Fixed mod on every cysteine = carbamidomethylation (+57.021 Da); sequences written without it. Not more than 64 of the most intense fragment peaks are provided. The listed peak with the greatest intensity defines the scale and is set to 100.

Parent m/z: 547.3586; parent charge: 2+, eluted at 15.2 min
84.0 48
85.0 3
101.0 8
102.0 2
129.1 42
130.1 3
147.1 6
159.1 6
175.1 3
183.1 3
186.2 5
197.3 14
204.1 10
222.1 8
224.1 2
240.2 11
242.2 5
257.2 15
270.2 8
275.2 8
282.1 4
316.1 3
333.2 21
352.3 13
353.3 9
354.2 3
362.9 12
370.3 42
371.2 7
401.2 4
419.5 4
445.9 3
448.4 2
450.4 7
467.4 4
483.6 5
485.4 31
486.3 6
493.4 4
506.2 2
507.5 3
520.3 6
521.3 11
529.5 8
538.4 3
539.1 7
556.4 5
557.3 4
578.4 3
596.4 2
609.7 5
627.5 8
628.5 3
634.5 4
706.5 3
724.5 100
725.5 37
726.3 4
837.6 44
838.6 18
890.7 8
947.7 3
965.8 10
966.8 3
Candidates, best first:
- KKLPAAPLAGK, probability 0.99
Modified residues: none | Calculated monoisotopic mass: 1092.7019 Da | Error: +0.7 ppm | Organism: Toxoplasma gondii
Fragment annotation: 147.1 y1; 204.1 y2; 275.2 y3; 485.4 y5; 556.4 y6; 627.5 y7; 724.5 y8; 362.9 y8²⁺; 837.6 y9; 965.8 y10; 257.2 b2; 370.3 b3; 467.4 b4; 706.5 b7; 890.7 b9; 947.7 b10; 129.1 y1-H2O; 186.2 y2-H2O; 240.2 b2-NH3; 352.3 b3-H2O; 450.4 b4-NH3; 520.3 b5-H2O; 521.3 b5-NH3; 486.3 y5 isotope; 628.5 y7 isotope; 725.5 y8 isotope; 838.6 y9 isotope; 966.8 y10 isotope

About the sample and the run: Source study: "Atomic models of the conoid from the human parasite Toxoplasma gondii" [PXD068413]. Species: Toxoplasma gondii. The sample was digested using trypsin. Measurements were performed with Orbitrap Eclipse as the instrument. Low-resolution MS/MS; allow 0.5 m/z on fragment masses.